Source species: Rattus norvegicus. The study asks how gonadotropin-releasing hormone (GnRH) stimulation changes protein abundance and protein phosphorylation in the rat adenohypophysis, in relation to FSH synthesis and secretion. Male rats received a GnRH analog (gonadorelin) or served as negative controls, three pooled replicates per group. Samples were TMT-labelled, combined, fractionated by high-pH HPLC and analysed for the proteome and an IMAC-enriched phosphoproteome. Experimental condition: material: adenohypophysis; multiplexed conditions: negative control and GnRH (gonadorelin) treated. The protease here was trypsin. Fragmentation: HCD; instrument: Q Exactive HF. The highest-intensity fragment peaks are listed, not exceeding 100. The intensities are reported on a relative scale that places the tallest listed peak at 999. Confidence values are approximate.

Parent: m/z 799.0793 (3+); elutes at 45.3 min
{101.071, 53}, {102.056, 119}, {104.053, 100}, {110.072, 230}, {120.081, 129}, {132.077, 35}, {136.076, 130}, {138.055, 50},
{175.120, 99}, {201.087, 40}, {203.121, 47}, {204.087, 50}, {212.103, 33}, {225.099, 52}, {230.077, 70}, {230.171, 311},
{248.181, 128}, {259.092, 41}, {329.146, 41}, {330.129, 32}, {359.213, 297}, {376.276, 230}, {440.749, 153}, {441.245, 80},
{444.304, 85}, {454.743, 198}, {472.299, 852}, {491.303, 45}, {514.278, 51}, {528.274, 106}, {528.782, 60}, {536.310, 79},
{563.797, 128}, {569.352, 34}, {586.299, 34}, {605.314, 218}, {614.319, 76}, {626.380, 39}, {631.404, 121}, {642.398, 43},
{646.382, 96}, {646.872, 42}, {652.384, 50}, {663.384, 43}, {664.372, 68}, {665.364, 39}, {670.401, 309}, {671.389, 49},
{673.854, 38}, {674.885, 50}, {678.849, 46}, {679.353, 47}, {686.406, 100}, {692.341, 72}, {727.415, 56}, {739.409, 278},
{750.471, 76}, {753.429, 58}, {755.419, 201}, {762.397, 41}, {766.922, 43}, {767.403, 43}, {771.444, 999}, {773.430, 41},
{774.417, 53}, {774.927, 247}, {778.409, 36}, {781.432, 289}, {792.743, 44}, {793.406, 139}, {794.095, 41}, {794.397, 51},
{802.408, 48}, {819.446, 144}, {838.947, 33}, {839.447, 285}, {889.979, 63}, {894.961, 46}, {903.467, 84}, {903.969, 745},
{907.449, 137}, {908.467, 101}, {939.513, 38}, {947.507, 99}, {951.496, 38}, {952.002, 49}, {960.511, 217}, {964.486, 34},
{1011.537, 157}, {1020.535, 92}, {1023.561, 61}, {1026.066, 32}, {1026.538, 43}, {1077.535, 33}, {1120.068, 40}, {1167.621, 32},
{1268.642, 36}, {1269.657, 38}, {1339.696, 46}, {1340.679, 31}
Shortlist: {"[+229.1629]-NALQDHFATFLNEQC[+57.0215]K[+229.1629] at M+1": "90%"}
Mods: a TMT 6/10/11-plex tag on the N-terminus, carbamidomethylation on C15 and a TMT 6/10/11-plex tag on K16
Elemental formula: C100[13C]8H166N26[15N]2O31S
Calculated monoisotopic mass: 2393.2204 Da
Bonds covered: 10 of 15
Source protein: Nesprin-2 (Syne2, A0A8I5ZNW6)
Protein positions: 1835-1850
Organism: Rattus norvegicus
Precursor neutral mass: 2394.216 Da (M+1 peak)
Matched peaks: 101.071 [Q immonium] | 102.056 [E immonium] | 110.072 [H immonium] | 120.081 [F immonium] | 230.171 [whole tag] | 376.276 [y1] | 454.743 [b6²⁺] | 528.274 [b7²⁺] | 536.310 [y2] | 563.797 [b8²⁺] | 605.314 [b9-H2O²⁺] | 614.319 [b9²⁺] | 664.372 [y3] | 678.849 [b10-H2O²⁺] | 679.353 [b10-NH3²⁺] | 792.743 [p-H2O³⁺] | 793.406 [y4] | 907.449 [y5] | 908.467 [b6] | 1020.535 [y6] | 1167.621 [y7] | 1268.642 [y8] | 1339.696 [y9]